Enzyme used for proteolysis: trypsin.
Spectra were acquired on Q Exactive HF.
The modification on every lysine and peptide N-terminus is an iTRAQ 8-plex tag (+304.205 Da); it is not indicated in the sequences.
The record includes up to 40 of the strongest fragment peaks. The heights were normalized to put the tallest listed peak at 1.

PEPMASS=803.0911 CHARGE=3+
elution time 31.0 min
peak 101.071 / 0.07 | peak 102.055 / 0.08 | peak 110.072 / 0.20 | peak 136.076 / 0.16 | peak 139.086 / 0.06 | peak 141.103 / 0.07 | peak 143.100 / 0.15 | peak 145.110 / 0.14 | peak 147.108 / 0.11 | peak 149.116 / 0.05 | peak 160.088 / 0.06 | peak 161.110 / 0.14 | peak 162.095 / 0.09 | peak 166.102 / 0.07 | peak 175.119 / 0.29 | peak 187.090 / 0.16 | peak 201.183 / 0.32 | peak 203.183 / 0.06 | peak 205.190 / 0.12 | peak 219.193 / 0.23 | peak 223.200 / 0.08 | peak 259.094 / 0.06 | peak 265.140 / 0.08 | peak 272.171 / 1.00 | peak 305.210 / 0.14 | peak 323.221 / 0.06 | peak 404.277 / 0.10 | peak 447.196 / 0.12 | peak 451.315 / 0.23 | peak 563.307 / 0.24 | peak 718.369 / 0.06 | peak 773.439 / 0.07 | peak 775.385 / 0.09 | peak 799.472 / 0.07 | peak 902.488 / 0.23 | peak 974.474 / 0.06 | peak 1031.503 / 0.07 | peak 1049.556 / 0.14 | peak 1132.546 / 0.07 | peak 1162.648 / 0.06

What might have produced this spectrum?
SGNPIEFIITGQAGPPHDPR (0.99)

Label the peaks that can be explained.
101.071: Q immonium
102.055: E immonium
110.072: H immonium
175.119: y1+
272.171: y2+
305.210: tag ion
447.196: internal PPHD
563.307: b3+
718.369: y6+
773.439: b5+
775.385: y7+
902.488: b6+
974.474: y9+
1031.503: y10+
1049.556: b7+
1132.546: y11+
1162.648: b8+

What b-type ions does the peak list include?
b3, b5, b6, b7 and b8.

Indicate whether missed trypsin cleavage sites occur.
It has none.